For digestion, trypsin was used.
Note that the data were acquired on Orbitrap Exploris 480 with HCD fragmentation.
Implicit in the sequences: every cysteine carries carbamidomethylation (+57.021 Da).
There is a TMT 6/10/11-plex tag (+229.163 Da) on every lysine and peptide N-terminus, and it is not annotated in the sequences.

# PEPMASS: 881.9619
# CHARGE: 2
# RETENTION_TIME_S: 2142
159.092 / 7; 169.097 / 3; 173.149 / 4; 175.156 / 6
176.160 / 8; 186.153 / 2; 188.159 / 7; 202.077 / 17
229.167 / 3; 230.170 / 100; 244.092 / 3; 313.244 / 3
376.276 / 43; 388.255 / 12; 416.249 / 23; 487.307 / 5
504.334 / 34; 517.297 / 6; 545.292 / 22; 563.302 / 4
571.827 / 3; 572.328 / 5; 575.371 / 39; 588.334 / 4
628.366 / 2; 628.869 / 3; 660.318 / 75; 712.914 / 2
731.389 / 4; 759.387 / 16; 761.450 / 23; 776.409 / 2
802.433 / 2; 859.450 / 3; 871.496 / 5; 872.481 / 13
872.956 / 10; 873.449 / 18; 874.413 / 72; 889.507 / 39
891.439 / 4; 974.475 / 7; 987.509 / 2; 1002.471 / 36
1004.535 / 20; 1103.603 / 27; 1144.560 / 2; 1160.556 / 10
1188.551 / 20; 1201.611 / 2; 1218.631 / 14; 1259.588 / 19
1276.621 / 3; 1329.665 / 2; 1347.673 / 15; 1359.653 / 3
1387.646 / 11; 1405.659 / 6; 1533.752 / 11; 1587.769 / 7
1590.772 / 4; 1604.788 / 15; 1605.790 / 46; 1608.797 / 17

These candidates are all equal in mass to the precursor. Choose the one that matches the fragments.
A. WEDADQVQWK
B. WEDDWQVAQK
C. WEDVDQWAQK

C fits best.

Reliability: 99%
Peak annotations: 159.092 [imm W], 230.170 [intact tag], 244.092 [int(DQ)], 376.276 [y(1)], 388.255 [a(1)], 416.249 [b(1)], 487.307 [y(2)-NH3], 504.334 [y(2)], 517.297 [a(2)], 545.292 [b(2)], 575.371 [y(3)], 660.318 [b(3)], 731.389 [a(4)], 759.387 [b(4)], 761.450 [y(4)], 872.481 [y(5)-NH3], 872.956 [prec-H2O++], 873.449 [prec-NH3++], 874.413 [b(5)], 889.507 [y(5)], 974.475 [a(6)], 987.509 [y(6)-NH3], 1002.471 [b(6)], 1004.535 [y(6)], 1103.603 [y(7)], 1160.556 [a(7)], 1188.551 [b(7)], 1201.611 [y(8)-NH3], 1218.631 [y(8)], 1259.588 [b(8)], 1329.665 [y(9)-H2O], 1347.673 [y(9)], 1359.653 [a(9)], 1387.646 [b(9)]